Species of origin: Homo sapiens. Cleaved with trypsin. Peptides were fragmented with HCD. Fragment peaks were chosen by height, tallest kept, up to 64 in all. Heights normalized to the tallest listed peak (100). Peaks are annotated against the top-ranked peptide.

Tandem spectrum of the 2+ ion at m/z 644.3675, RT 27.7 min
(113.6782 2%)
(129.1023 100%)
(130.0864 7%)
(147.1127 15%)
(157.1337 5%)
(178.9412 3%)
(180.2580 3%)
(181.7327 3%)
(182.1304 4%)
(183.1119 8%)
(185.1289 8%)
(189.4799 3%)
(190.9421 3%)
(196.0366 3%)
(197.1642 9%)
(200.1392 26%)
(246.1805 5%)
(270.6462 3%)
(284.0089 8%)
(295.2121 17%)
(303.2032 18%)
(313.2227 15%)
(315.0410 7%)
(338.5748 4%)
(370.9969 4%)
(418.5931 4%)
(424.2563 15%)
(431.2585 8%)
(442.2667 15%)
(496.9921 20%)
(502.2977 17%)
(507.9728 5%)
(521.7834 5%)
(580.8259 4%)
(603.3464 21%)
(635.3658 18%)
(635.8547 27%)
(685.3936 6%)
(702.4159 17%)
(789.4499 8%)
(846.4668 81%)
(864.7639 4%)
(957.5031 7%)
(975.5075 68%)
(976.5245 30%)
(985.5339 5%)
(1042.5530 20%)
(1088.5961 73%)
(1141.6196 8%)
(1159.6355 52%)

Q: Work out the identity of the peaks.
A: y1-H2O (129.1023); y1-NH3 (130.0864); y1 (147.1127); internal AI-CO (157.1337); b2-H2O (182.1304); b2-NH3 (183.1119); internal AI (185.1289); b2 (200.1392); y2 (246.1805); b3-H2O (295.2121); y3 (303.2032); b3 (313.2227); b4-H2O (424.2563); y4 (431.2585); b4 (442.2667); y5 (502.2977); b11^2+ (521.7834); y6 (603.3464); p-H2O^2+ (635.3658); p-NH3^2+ (635.8547); b7 (685.3936); y7 (702.4159); y8 (789.4499); y9 (846.4668); y10-H2O (957.5031); y10 (975.5075); b10 (985.5339); b11 (1042.5530); y11 (1088.5961); b12 (1141.6196); y12 (1159.6355)

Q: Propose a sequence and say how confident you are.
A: KAIEGSVTAQGVK
Estimated confidence: 99%

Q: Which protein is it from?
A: Chloride channel protein 2 (CLCN2, P51788), residues 837 to 849.

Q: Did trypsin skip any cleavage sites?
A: The enzyme failed to cut after K1, giving a count of 1.

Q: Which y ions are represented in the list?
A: y1, y2, y3, y4, y5, y6, y7, y8, y9, y10, y11 and y12.

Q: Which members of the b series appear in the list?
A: b2, b3, b4, b7, b10, b11 and b12.